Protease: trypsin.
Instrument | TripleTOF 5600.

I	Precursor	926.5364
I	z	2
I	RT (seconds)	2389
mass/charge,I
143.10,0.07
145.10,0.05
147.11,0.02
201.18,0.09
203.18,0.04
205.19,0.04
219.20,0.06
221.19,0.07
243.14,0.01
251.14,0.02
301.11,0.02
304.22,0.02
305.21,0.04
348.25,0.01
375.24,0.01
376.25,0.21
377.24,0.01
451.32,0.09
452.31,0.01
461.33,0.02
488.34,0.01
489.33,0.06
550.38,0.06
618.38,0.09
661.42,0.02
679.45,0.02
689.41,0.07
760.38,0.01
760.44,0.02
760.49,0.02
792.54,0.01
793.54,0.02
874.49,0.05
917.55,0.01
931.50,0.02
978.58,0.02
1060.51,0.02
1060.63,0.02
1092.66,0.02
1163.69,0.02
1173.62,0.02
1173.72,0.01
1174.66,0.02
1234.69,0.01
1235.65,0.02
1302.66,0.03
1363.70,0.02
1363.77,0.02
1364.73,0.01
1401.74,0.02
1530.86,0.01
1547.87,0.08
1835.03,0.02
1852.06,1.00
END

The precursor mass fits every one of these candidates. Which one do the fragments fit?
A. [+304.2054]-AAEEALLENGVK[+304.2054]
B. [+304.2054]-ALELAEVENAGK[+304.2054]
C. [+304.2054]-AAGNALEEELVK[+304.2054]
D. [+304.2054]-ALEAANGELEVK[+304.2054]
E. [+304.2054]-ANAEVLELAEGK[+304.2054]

D: [+304.2054]-ALEAANGELEVK[+304.2054].

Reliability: 99%
Fragment ions: y1 (451.32); y2 (550.38); y6 (978.58); y9 (1234.69); y10 (1363.70); b1 (376.25); b2 (489.33); b3 (618.38); b4 (689.41); b5 (760.44); b6 (874.49); b7 (931.50); b9 (1173.62); b10 (1302.66); b11 (1401.74); y3-H2O (661.42); a1 (348.25); a2 (461.33); precursor (1852.06); int(NGE) (301.11)